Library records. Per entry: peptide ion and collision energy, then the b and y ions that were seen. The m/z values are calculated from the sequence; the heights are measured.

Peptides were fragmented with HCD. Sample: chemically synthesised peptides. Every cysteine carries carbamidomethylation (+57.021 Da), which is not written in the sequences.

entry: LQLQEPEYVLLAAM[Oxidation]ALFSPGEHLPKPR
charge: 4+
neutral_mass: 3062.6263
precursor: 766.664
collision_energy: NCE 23
mz: [175.119,242.150,355.234,483.293,497.319,515.793,532.617,556.296,559.309,579.975,612.335,617.670,632.844,655.364,689.385,724.904,798.422,818.107,833.940,838.430,861.121,869.459,903.807,926.001,941.502,982.543,1001.494,1100.562,1213.646,1226.656]
intensity: [15.4,92.3,23.1,7.7,7.7,23.1,7.7,15.4,38.5,15.4,30.8,15.4,69.2,15.4,76.9,69.2,84.6,30.8,92.3,15.4,7.7,100.0,7.7,46.1,46.1,23.1,23.1,38.5,23.1,7.7]
annotation: ["y1","b2","b3","b4","y4","y9(2+)","y14(3+)","y15(3+)","y10(2+)","y16(3+)","b5","y17(3+)","y11(2+)","y18(3+)","y12(2+)","y13(2+)","y14(2+)","y22(3+)","y15(2+)","b7","y23(3+)","y16(2+)","y24(3+)","y17(2+)","y25(3+)","y18(2+)","b8","b9","b10","y22(2+)"]

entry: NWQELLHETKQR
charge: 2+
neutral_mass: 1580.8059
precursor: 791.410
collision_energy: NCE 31
mz: [175.119,301.130,303.178,399.714,429.188,431.272,456.257,512.799,532.320,558.231,577.320,641.349,661.363,671.315,734.389,784.399,798.422,911.506,921.458,1024.590,1050.500,1151.548,1153.632,1281.691]
intensity: [17.5,29.8,10.5,5.3,24.6,10.5,1.8,5.3,26.3,29.8,7.0,22.8,38.6,15.8,21.1,5.3,100.0,56.2,8.8,35.1,7.0,3.5,42.1,33.3]
annotation: ["y1","b2","y2","y6(2+)","b3","y3","y7(2+)","y8(2+)","y4","b4","y9(2+)","y10(2+)","y5","b5","y11(2+)","b6","y6","y7","b7","y8","b8","b9","y9","y10"]

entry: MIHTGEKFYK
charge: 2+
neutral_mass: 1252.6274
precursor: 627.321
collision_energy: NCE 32
mz: [147.113,245.132,310.176,382.191,436.729,457.245,472.737,483.238,505.259,540.260,554.268,561.801,585.340,669.302,714.382,771.404,797.397,872.451,944.466,1009.510,1107.529,1122.594]
intensity: [31.0,7.0,28.0,41.0,2.0,15.0,3.0,9.0,100.0,10.0,5.0,9.0,9.0,7.0,4.0,32.0,8.0,57.0,4.0,37.0,7.0,3.0]
annotation: ["y1","b2","y2","b3","y7(2+)","y3","b8(2+)","b4","y8(2+)","b5","b9(2+)","y9(2+)","y4","b6","y5","y6","b7","y7","b8","y8","b9","y9"]

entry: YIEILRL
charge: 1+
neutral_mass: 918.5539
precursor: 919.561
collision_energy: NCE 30
mz: [277.155,288.203,401.287,406.197,514.371,519.281,632.365,788.466]
intensity: [44.0,18.0,21.0,100.0,68.0,53.0,18.0,49.0]
annotation: ["b2","y2","y3","b3","y4","b4","b5","b6"]

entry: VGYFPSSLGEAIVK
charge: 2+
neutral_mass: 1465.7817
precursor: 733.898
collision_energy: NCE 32
mz: [147.113,157.097,246.181,320.160,359.265,430.302,467.229,500.787,559.345,574.322,616.366,729.451,816.483,903.515,1000.567,1147.636,1367.721]
intensity: [4.0,5.0,5.0,54.0,2.0,6.0,2.0,27.0,2.0,11.0,11.0,5.0,9.0,15.0,100.0,10.0,2.0]
annotation: ["y1","b2","y2","b3","y3","y4","b4","y10(2+)","y5","y11(2+)","y6","y7","y8","y9","y10","y11","y13"]

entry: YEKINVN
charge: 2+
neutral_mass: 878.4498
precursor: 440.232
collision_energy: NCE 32
mz: [133.061,232.129,293.113,324.671,346.172,421.208,459.256,534.292,587.351,648.335,716.394,747.404]
intensity: [100.0,11.0,16.0,2.0,4.0,6.0,2.0,15.0,28.0,30.0,15.0,10.0]
annotation: ["y1","y2","b2","b5(2+)","y3","b3","y4","b4","y5","b5","y6","b6"]

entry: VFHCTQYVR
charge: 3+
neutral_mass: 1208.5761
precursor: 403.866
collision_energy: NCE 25
mz: [175.119,219.129,274.187,323.144,384.203,387.174,437.251,482.227,544.234,555.761,565.309,645.281,666.357,826.388]
intensity: [41.0,4.0,34.0,3.0,5.0,19.0,100.0,44.0,5.0,67.0,18.0,6.0,5.0,32.0]
annotation: ["y1","y3(2+)","y2","b5(2+)","b3","b6(2+)","y3","y7(2+)","b4","y8(2+)","y4","b5","y5","y6"]

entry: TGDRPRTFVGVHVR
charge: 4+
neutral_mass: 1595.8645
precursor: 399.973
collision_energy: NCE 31
mz: [159.076,175.119,206.127,255.661,274.187,284.172,311.163,333.706,342.183,389.896,392.707,396.216,411.246,430.204,441.930,466.241,474.925,480.272,499.280,510.315,515.775,544.286,567.336,584.341,593.820,662.349,666.405,1087.564]
intensity: [3.0,30.0,65.0,3.0,60.0,5.0,1.0,1.0,4.0,4.0,4.0,3.0,66.0,3.0,3.0,23.0,2.0,2.0,7.0,4.0,8.0,100.0,20.0,6.0,28.0,2.0,2.0,1.0]
annotation: ["b2","y1","y3(2+)","y4(2+)","y2","y5(2+)","b8(3+)","y6(2+)","b6(2+)","y10(3+)","b7(2+)","b11(3+)","y3","b4","y11(3+)","b8(2+)","b13(3+)","y12(3+)","y13(3+)","y4","b9(2+)","b10(2+)","y5","y10(2+)","b11(2+)","b12(2+)","y6","b10"]

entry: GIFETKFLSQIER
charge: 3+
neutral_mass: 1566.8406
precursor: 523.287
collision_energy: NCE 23
mz: [171.113,273.156,304.162,316.672,318.181,417.246,447.224,510.795,512.279,545.304,561.319,625.841,632.336,699.375,745.420,823.435,892.489,936.519]
intensity: [9.0,2.0,2.0,2.0,3.0,5.0,1.0,4.0,2.0,3.0,15.0,18.0,8.0,100.0,2.0,3.0,2.0,1.0]
annotation: ["b2","y4(2+)","y2","y5(2+)","b3","y3","b4","y8(2+)","b9(2+)","y4","y9(2+)","y10(2+)","y5","y11(2+)","y6","b7","y7","b8"]

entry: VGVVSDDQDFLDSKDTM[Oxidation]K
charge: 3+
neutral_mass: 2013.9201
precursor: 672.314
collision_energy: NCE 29
mz: [147.113,157.097,256.166,294.148,355.234,363.179,395.196,420.692,510.223,550.768,608.282,638.318,672.320,725.350,729.824,787.338,830.854,840.377,880.388,915.405,929.922,953.461,958.433,1100.529,1215.556,1660.701]
intensity: [4.0,15.0,44.0,3.0,5.0,2.0,8.0,1.0,5.0,3.0,2.0,2.0,31.0,12.0,13.0,21.0,100.0,15.0,68.0,2.0,8.0,10.0,30.0,8.0,6.0,1.0]
annotation: ["y1","b2","b3","y2","b4","y6(2+)","y3","y7(2+)","y4","y9(2+)","y10(2+)","y5","b7","y6","y12(2+)","y13(2+)","y14(2+)","y7","y15(2+)","b9","y16(2+)","y8","y17(2+)","y9","y10","y14"]

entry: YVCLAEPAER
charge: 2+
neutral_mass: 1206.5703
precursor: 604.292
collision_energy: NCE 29
mz: [175.119,263.139,423.170,472.251,473.227,522.761,536.254,601.294,607.291,672.331,785.415,945.446,1044.514]
intensity: [7.0,23.0,32.0,57.0,21.0,2.0,1.0,31.0,3.0,91.0,50.0,100.0,3.0]
annotation: ["y1","b2","b3","y4","y8(2+)","y9(2+)","b4","y5","b5","y6","y7","y8","y9"]

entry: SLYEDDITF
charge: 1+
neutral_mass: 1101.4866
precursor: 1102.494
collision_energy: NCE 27
mz: [201.123,267.134,364.187,380.218,493.229,608.256,723.283,836.367,937.415]
intensity: [21.0,11.0,39.0,3.0,25.0,42.0,100.0,24.0,22.0]
annotation: ["b2","y2","b3","y3","b4","b5","b6","b7","b8"]